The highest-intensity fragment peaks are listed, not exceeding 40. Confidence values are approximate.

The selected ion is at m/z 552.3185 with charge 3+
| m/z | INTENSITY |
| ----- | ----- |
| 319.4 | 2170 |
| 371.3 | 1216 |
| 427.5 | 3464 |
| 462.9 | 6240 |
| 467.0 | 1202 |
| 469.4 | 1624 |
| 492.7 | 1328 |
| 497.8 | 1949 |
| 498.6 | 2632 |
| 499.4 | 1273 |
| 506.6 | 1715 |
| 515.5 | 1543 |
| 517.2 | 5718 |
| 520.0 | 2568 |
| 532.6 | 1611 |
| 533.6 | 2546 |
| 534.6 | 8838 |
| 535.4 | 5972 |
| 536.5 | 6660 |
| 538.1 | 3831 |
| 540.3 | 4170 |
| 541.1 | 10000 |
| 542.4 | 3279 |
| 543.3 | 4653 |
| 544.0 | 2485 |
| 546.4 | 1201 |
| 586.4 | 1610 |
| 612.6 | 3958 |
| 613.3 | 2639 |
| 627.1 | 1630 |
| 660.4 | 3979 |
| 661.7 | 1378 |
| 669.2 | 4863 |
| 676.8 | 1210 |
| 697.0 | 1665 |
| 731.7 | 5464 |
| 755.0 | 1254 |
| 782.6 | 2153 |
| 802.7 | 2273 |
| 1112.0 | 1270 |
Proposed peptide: QGVALALEAAADILTAK
Match confidence: probable, 90%
Other candidates: nothing close
Mods: none
Formula: C73H127N19O24
Theoretical neutral mass: 1653.9301 Da
Backbone bonds with an ion: 8 of 16
Observed mass: 1653.934 Da
Ions assigned: 462.9 [b(10)++] | 731.7 [y(7)] | 669.2 [b(14)++] | 540.3 [b(6)] | 660.4 [y(6)] | 612.6 [b(13)++] | 427.5 [b(9)++] | 498.6 [b(11)++] | 802.7 [y(8)] | 319.4 [y(3)] | 782.6 [b(8)] | 469.4 [b(5)] | 755.0 [b(16)++ or y(16)-H2O++]

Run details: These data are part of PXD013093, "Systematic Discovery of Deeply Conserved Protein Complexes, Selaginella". The sample is from Selaginella moellendorffii. Sample conditions: run type: fraction series; material: green tissue; extract: native protein extract, size exclusion chromatography; fraction: SEC fraction 04. Protease: trypsin. The data come from Orbitrap Fusion Lumos. Expect fragment mass errors of up to 0.5 m/z.